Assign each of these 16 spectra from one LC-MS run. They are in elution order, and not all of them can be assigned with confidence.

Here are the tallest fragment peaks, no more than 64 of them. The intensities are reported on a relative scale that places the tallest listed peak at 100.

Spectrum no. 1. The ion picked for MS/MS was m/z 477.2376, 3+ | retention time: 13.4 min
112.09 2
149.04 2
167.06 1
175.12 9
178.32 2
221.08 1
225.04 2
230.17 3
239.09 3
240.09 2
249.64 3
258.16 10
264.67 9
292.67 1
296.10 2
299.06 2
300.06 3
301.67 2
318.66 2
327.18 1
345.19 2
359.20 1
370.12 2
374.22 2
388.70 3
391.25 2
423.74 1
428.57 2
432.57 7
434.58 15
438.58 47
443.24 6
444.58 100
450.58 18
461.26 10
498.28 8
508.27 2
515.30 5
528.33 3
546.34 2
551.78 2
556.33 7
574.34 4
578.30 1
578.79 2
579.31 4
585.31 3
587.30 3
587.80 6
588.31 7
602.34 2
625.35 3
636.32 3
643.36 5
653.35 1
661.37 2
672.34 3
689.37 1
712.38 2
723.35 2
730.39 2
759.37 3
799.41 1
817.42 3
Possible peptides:
1. [TMT6plex]-SGSIS[Phospho]SSPSRR [50%]
2. [TMT6plex]-SGS[Phospho]ISSSPSRR [50%]
Explained peaks for the leading candidate:
mz,ion
175.12,y1
515.30,y4
258.16,y4++
602.34,y5
301.67,y5++
689.37,y6
345.19,y6++
374.22,b2
461.26,b3
574.34,b4
498.28,y4-NH3
249.64,y4-NH3++
585.31,y5-NH3
292.67,y5-H2O++
672.34,y6-NH3
508.27,y10-H3PO4++
443.24,b3-H2O
556.33,b4-H2O
643.36,b5-H3PO4
730.39,b6-H3PO4
817.42,b7-H3PO4
579.31,b10-H3PO4++
546.34,a4
444.58,parent-H3PO4+++
112.09,imm R-NH3
230.17,cleaved tag

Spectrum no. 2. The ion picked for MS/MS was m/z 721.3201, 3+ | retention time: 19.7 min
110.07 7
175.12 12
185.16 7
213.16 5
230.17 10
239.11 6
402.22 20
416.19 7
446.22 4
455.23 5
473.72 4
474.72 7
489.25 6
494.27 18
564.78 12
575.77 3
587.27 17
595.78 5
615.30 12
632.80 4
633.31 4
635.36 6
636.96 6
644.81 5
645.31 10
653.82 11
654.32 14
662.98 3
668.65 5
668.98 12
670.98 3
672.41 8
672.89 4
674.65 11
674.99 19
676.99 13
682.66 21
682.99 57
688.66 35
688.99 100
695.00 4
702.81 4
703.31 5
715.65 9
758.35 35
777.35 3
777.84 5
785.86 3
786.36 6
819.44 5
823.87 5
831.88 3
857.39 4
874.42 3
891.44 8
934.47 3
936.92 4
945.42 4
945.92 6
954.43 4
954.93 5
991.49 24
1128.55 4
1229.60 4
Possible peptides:
1. [TMT6plex]-GDSPGDSRGDS[Phospho]RGDFATR [90%]
Explained peaks:
mz,ion
175.12,y1
494.27,y4
702.81,y12++
402.22,b2
489.25,b3
758.35,b6
587.27,b10++
891.44,y8-H3PO4
446.22,y8-H3PO4++
653.82,y12-H3PO4++
831.88,y16-H3PO4++
785.86,b14-H3PO4++
688.66,parent-H3PO4+++
715.65,parent-NH3+++
416.19,internal GDSR
230.17,cleaved tag
654.32,y12-H3PO4++ isotope
703.31,y12++ isotope

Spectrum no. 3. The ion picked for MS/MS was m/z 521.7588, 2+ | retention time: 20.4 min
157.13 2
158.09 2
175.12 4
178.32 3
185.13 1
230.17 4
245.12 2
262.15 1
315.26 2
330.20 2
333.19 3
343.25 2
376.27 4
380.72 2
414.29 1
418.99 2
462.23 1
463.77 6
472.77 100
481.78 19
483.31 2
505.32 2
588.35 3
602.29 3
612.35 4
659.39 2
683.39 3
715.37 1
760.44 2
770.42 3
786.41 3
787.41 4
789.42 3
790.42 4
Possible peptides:
1. [TMT6plex]-IAS[Phospho]EASR [99%]
Explained peaks:
mz,ion
175.12,y1
262.15,y2
333.19,y3
462.23,y4
343.25,b1
414.29,b2
158.09,y1-NH3
245.12,y2-NH3
602.29,y6-H3PO4
483.31,b3-H3PO4
612.35,b4-H3PO4
683.39,b5-H3PO4
770.42,b6-H3PO4
315.26,a1
472.77,parent-H3PO4++
230.17,cleaved tag

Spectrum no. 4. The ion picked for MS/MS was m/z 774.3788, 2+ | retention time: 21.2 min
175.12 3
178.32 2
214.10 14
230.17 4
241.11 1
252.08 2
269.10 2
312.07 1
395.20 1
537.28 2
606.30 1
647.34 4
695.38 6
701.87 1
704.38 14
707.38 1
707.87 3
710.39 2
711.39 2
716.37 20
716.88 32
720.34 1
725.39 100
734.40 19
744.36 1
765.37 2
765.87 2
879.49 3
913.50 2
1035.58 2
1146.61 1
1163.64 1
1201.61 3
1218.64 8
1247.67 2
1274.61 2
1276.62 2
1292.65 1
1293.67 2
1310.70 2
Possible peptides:
1. [TMT6plex]-SSGLRNS[Phospho]AAGYR [85%]
2. another sequence or form [15%]
Explained peaks:
mz,ion
175.12,y1
395.20,y3
537.28,y5
606.30,y6-H3PO4
720.34,y7-H3PO4
913.50,b7-H3PO4
725.39,parent-H3PO4++
765.37,parent-H2O++
765.87,parent-NH3++
230.17,cleaved tag

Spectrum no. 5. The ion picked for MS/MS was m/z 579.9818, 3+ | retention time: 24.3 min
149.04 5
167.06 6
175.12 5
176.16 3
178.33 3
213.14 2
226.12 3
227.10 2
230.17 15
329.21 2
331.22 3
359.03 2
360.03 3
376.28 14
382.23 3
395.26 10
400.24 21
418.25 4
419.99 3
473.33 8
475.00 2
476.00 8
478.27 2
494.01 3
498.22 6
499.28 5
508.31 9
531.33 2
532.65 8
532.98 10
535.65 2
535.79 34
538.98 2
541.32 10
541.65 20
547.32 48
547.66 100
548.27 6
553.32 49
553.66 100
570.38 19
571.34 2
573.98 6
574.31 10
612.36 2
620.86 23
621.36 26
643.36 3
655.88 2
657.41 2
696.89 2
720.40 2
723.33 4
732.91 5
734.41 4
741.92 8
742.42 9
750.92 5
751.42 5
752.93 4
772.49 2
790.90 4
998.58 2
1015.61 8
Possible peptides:
1. [TMT6plex]-TS[Phospho]PQPESGIK[TMT6plex]R [95%]
Explained peaks:
mz,ion
175.12,y1
395.26,y5++
1015.61,y7
508.31,y7++
620.86,y9++
331.22,b1
498.22,b2
723.33,b4
772.49,y5-NH3
998.58,y7-NH3
400.24,b2-H3PO4
547.32,parent-H3PO4+++
573.98,parent-H2O+++
230.17,cleaved tag
574.31,parent-H2O+++ isotope
621.36,y9++ isotope

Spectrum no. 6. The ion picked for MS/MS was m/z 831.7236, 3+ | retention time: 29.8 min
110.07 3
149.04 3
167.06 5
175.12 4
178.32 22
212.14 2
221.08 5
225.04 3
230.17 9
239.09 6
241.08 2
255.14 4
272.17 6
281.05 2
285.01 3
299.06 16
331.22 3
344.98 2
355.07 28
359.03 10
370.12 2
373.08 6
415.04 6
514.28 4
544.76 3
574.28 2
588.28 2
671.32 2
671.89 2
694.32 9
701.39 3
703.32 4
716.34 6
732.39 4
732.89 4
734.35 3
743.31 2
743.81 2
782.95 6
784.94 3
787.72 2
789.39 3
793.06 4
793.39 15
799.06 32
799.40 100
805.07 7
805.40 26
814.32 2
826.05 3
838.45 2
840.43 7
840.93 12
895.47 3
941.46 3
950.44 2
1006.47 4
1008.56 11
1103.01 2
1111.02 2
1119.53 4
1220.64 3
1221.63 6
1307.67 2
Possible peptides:
1. [TMT6plex]-TNS[Phospho]SDSERSPDLGHSTQIPR [90%]
Explained peaks:
mz,ion
175.12,y1
272.17,y2
701.39,y6
838.45,y7
895.47,y8
1008.56,y9
1220.64,y11
1307.67,y12
732.39,y13++
840.43,y15++
941.46,y17++
331.22,b1
814.32,b5
743.31,b11++
255.14,y2-NH3
514.28,b3-H3PO4
716.34,b5-H3PO4
544.76,b8-H3PO4++
588.28,b9-H3PO4++
694.32,b11-H3PO4++
799.06,parent-H3PO4+++
826.05,parent-NH3+++
110.07,imm H
230.17,cleaved tag
732.89,y13++ isotope
743.81,b11++ isotope
840.93,y15++ isotope

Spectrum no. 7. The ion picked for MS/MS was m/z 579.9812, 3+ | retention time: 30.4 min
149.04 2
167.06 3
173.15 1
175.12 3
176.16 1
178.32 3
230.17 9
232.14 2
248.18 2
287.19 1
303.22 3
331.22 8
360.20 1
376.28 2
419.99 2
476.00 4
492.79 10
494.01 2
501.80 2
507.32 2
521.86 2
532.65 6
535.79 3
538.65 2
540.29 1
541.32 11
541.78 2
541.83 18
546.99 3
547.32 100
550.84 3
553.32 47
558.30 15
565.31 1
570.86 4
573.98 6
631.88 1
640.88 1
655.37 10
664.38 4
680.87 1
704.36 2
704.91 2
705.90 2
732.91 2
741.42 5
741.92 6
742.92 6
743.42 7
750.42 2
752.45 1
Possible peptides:
1. [TMT6plex]-TPLDK[TMT6plex]S[Phospho]PTQGR [99%]
Explained peaks:
mz,ion
175.12,y1
232.14,y2
360.20,y3
558.30,y5
541.78,y7++
704.36,y10++
331.22,b1
507.32,b5++
540.29,y5-H2O
492.79,y7-H3PO4++
655.37,y10-H3PO4++
541.83,b6-H3PO4++
640.88,b8-H3PO4++
680.87,b8-H2O++
704.91,b9-H3PO4++
303.22,a1
547.32,parent-H3PO4+++
573.98,parent-H2O+++
230.17,cleaved tag

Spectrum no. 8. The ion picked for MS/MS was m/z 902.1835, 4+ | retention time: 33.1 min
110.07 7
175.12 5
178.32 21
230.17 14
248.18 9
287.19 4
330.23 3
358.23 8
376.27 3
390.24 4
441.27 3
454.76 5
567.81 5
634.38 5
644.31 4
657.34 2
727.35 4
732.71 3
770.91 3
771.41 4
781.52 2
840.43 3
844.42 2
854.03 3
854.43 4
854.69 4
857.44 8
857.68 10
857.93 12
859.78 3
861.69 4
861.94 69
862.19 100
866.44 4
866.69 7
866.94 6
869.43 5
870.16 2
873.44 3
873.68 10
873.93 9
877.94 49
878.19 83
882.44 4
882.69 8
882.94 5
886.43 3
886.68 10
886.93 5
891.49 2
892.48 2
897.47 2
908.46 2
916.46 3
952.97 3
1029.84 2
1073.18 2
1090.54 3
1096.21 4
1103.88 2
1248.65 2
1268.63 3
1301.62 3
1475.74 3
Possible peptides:
1. [TMT6plex]-GAPPAREPELS[Phospho]HSGSERPEHTGLLM[Oxidation]GGPSGGGR [35%]
2. [TMT6plex]-GAPPAREPELSHS[Phospho]GSERPEHTGLLM[Oxidation]GGPSGGGR [25%]
3. [TMT6plex]-GAPPAREPELSHSGSERPEHT[Phospho]GLLM[Oxidation]GGPSGGGR [20%]
4. [TMT6plex]-GAPPAREPELSHSGS[Phospho]ERPEHTGLLM[Oxidation]GGPSGGGR [5%]
5. another sequence or form [15%]
Explained peaks for the leading candidate:
mz,ion
175.12,y1
644.31,y8
287.19,b1
358.23,b2
390.24,b6++
454.76,b7++
567.81,b9++
727.35,y9-CH4SO
840.43,y10-CH4SO
1248.65,y14-CH4SO
891.49,b7-NH3
770.91,b13-H3PO4++
330.23,a2
110.07,imm H
230.17,cleaved tag
771.41,b13-H3PO4++ isotope

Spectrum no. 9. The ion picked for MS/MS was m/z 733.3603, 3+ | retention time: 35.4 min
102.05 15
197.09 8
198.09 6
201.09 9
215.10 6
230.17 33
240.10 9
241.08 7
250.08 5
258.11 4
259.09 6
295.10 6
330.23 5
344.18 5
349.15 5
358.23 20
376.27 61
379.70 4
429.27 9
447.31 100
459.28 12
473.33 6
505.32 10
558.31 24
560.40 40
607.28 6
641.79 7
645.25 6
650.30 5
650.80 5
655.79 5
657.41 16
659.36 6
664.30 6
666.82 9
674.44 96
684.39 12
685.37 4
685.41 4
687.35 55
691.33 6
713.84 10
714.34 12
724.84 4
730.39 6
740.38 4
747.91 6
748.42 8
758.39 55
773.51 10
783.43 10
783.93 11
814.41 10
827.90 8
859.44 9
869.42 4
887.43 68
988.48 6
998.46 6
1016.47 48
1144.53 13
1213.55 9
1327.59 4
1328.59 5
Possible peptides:
1. [TMT6plex]-QAEEAEEQS[Phospho]NVNLAK[TMT6plex] [99%]
Explained peaks:
mz,ion
376.27,y1
447.31,y2
560.40,y3
674.44,y4
773.51,y5
358.23,b1
429.27,b2
558.31,b3
687.35,b4
758.39,b5
887.43,b6
1016.47,b7
1144.53,b8
657.41,y4-NH3
740.38,b5-H2O
869.42,b6-H2O
998.46,b7-H2O
1213.55,b9-H3PO4
1327.59,b10-H3PO4
330.23,a1
659.36,a4
730.39,a5
859.44,a6
988.48,a7
201.09,internal AE
240.10,internal EQ-H2O
241.08,internal EE-H2O
258.11,internal EQ
259.09,internal EE
102.05,imm E
230.17,cleaved tag
1328.59,b10-H3PO4 isotope

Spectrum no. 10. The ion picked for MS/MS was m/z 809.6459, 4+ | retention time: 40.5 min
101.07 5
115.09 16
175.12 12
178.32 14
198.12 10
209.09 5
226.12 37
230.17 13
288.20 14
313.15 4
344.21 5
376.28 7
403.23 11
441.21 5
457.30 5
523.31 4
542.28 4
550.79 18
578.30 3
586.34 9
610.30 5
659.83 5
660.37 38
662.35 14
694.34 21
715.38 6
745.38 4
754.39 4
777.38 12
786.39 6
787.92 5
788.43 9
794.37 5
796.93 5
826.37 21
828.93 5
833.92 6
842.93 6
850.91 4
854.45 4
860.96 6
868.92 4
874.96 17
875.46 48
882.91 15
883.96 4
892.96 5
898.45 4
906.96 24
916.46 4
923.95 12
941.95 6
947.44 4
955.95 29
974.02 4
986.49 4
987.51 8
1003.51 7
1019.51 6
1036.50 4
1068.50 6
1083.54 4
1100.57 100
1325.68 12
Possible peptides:
1. [TMT6plex]-NLEEGGSM[Oxidation]RVS[Phospho]PSIQPQPQSQPTSLSR [98%]
Explained peaks:
mz,ion
175.12,y1
660.37,y6
788.43,y7
875.46,y8
1003.51,y9
1100.57,y10
550.79,y10++
1325.68,y12
344.21,b1
457.30,b2
586.34,b3
715.38,b4
916.46,b7
610.30,b9++
659.83,b10++
955.95,b15++
1068.50,b17++
986.49,y9-NH3
1083.54,y10-NH3
542.28,y10-NH3++
754.39,b5-H2O
898.45,b7-H2O
694.34,b11-H3PO4++
786.39,b13-H3PO4++
826.37,b13-H2O++
842.93,b14-H3PO4++
882.91,b14-H2O++
906.96,b15-H3PO4++
1019.51,b17-H3PO4++
198.12,internal QP-CO
226.12,internal QP
313.15,internal PQS
441.21,internal QPQS
101.07,imm Q
230.17,cleaved tag

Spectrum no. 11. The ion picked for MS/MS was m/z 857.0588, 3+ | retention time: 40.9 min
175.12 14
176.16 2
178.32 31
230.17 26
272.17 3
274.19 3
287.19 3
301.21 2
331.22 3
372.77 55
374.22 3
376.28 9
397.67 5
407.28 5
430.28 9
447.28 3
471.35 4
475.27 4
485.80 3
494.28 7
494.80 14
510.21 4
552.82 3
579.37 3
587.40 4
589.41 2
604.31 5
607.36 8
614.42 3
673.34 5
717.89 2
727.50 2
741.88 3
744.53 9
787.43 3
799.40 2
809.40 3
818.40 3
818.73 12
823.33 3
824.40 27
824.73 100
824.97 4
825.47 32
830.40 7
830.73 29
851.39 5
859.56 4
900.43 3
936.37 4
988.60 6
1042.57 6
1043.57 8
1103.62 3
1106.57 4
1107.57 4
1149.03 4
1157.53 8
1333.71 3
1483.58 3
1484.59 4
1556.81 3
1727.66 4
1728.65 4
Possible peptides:
1. [TMT6plex]-GSTES[Phospho]C[Methylthio]NTTTEDEDLK[TMT6plex]VR [95%]
Explained peaks:
mz,ion
175.12,y1
274.19,y2
744.53,y4
372.77,y4++
859.56,y5
430.28,y5++
988.60,y6
494.80,y6++
1103.62,y7
1333.71,y9
717.89,y10++
287.19,b1
374.22,b2
475.27,b3
604.31,b4
614.42,y3-NH3
727.50,y4-NH3
485.80,y6-H2O++
673.34,b5-H3PO4
936.37,b7-H3PO4
1483.58,b12-H3PO4
1727.66,b14-H3PO4
1149.03,b17-H3PO4++
447.28,a3
824.40,parent-H3PO4+++
851.39,parent-NH3+++
230.17,cleaved tag
1484.59,b12-H3PO4 isotope
1728.65,b14-H3PO4 isotope

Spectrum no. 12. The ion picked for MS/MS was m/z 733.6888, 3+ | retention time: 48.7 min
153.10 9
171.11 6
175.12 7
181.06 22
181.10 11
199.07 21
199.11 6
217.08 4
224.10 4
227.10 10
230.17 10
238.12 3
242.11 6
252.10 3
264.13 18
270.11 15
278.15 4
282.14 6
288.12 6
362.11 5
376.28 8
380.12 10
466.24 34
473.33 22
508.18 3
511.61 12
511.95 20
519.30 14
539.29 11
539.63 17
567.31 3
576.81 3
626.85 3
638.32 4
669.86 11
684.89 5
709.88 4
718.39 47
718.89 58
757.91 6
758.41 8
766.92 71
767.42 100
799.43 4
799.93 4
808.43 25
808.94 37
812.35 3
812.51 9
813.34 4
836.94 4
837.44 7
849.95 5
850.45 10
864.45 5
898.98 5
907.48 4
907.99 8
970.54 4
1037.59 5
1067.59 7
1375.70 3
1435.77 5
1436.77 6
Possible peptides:
1. [Acetyl]-SSAPTT[Phospho]PPSVDK[TMT6plex]VDGFSR [98%]
Explained peaks:
mz,ion
175.12,y1
466.24,y4
1037.59,y7
519.30,y7++
576.81,y8++
669.86,y10++
1435.77,y11
718.39,y11++
766.92,y12++
217.08,b2
288.12,b3
757.91,y12-H2O++
758.41,y12-NH3++
808.43,y13-H3PO4++
907.48,y15-H3PO4++
199.07,b2-H2O
270.11,b3-H2O
264.13,internal PPS-H2O
282.14,internal PPS
362.11,internal PTT[Phospho]-H2O
380.12,internal PTT[Phospho]
230.17,cleaved tag
718.89,y11++ isotope
767.42,y12++ isotope
808.94,y13-H3PO4++ isotope
907.99,y15-H3PO4++ isotope
1436.77,y11 isotope

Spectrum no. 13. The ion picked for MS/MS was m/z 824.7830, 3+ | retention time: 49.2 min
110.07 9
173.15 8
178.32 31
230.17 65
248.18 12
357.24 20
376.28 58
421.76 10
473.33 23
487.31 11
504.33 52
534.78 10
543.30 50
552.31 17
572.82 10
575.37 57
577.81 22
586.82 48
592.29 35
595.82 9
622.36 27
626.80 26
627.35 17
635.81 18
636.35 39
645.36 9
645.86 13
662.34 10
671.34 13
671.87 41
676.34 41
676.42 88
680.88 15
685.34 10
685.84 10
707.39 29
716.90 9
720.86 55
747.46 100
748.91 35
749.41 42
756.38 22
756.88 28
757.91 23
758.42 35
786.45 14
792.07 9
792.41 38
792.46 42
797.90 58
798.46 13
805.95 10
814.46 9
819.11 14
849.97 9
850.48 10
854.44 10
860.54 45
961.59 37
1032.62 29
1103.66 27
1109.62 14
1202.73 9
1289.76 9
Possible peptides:
1. [TMT6plex]-K[TMT6plex]GS[Phospho]EQDSVAATLATAQK[TMT6plex] [99%]
Explained peaks:
mz,ion
376.28,y1
504.33,y2
575.37,y3
676.42,y4
747.46,y5
860.54,y6
961.59,y7
1032.62,y8
1103.66,y9
1202.73,y10
1289.76,y11
534.78,b5++
592.29,b6++
635.81,b7++
685.34,b8++
720.86,b9++
756.38,b10++
487.31,y2-NH3
758.42,y13-NH3++
357.24,b3-H3PO4++
421.76,b4-H3PO4++
543.30,b6-H3PO4++
586.82,b7-H3PO4++
626.80,b7-H2O++
636.35,b8-H3PO4++
676.34,b8-H2O++
671.87,b9-H3PO4++
707.39,b10-H3PO4++
757.91,b11-H3PO4++
797.90,b11-H2O++
814.46,b12-H3PO4++
854.44,b12-H2O++
849.97,b13-H3PO4++
819.11,parent-NH3+++
230.17,cleaved tag
685.84,b8++ isotope
756.88,b10++ isotope
850.48,b13-H3PO4++ isotope

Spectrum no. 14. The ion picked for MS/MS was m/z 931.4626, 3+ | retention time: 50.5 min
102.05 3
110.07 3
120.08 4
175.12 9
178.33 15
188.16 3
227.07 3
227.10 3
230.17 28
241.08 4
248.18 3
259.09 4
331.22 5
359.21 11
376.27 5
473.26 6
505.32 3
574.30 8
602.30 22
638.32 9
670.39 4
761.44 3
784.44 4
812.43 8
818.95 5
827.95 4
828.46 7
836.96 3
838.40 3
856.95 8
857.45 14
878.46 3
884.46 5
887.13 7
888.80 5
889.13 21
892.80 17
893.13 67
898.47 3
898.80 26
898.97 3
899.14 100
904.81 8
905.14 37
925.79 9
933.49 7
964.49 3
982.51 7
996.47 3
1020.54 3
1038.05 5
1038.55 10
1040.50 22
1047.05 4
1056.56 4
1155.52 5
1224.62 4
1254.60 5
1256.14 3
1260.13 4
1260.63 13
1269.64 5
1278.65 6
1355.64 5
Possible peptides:
1. [TMT6plex]-ENEPLST[Phospho]K[TMT6plex]TVDTTAEQTSFR [85%]
2. [TMT6plex]-ENEPLS[Phospho]TK[TMT6plex]TVDTTAEQTSFR [15%]
Explained peaks for the leading candidate:
mz,ion
175.12,y1
638.32,y5
838.40,y7
1040.50,y9
1155.52,y10
1254.60,y11
1355.64,y12
856.95,y13++
359.21,b1
473.26,b2
602.30,b3
812.43,b5
898.47,y14-H3PO4++
1047.05,y17-H3PO4++
982.51,b7-H3PO4
670.39,b8-H3PO4++
827.95,b11-H3PO4++
331.22,a1
574.30,a3
784.44,a5
898.80,parent-H3PO4+++
925.79,parent-NH3+++
102.05,imm E
120.08,imm F
230.17,cleaved tag
828.46,b11-H3PO4++ isotope
857.45,y13++ isotope
898.97,y14-H3PO4++ isotope

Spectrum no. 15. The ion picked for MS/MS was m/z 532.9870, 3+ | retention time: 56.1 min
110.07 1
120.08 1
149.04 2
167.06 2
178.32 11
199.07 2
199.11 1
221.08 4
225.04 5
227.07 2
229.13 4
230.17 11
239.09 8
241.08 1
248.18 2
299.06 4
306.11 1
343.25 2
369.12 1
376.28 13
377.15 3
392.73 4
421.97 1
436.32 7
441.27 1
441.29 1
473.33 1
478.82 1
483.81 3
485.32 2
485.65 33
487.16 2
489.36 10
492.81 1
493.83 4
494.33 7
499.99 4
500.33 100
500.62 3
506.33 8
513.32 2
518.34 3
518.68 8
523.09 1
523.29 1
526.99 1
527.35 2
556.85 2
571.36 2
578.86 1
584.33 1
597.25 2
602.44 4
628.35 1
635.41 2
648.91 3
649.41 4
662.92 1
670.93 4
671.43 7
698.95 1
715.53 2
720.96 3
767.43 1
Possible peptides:
1. [TMT6plex]-ITS[Phospho]DRLLIK[TMT6plex] [70%]
2. [TMT6plex]-IT[Phospho]SDRLLIK[TMT6plex] [30%]
Explained peaks for the leading candidate:
mz,ion
376.28,y1
489.36,y2
602.44,y3
715.53,y4
436.32,y5++
493.83,y6++
343.25,b1
485.32,y6-NH3++
578.86,y8-H3PO4++
513.32,b3-H3PO4
628.35,b4-H3PO4
392.73,b5-H3PO4++
500.33,parent-H3PO4+++
526.99,parent-H2O+++
230.17,cleaved tag

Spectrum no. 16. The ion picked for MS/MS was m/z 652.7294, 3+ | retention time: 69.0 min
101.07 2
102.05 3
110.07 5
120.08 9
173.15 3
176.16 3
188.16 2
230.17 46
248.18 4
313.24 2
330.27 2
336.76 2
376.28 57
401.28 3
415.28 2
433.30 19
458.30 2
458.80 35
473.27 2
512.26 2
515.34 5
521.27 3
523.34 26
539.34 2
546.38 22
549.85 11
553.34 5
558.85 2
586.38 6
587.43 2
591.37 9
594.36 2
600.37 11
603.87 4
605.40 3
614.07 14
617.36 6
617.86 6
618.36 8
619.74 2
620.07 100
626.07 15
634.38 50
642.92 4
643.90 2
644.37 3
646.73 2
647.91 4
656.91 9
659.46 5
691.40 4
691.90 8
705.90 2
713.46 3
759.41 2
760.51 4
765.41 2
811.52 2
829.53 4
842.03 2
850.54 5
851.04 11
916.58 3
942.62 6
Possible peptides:
1. [TMT6plex]-K[TMT6plex]LTDIS[Phospho]TIIGK[TMT6plex] [98%]
Explained peaks:
mz,ion
376.28,y1
433.30,y2
546.38,y3
659.46,y4
760.51,y5
587.43,b1
401.28,b3++
916.58,b4
458.80,b4++
515.34,b5++
705.90,b8++
829.53,y6-H3PO4
942.62,y7-H3PO4
549.85,b6-H3PO4++
600.37,b7-H3PO4++
656.91,b8-H3PO4++
713.46,b9-H3PO4++
620.07,parent-H3PO4+++
646.73,parent-H2O+++
230.17,cleaved tag

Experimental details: Species sampled: Mus musculus. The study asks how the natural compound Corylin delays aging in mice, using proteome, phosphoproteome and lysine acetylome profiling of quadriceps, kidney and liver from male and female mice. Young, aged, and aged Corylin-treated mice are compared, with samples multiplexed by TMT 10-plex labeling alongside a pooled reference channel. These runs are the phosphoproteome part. Conditions of this sample: strain: C57BL/6J; material: quadriceps muscle; extract: TiO2 phosphopeptide enrichment (acetyl-lysine flow-through); sex: female; mixed groups: young, aged, aged + Corylin, pooled reference. Digestion enzyme: trypsin. Run on Orbitrap Fusion Lumos.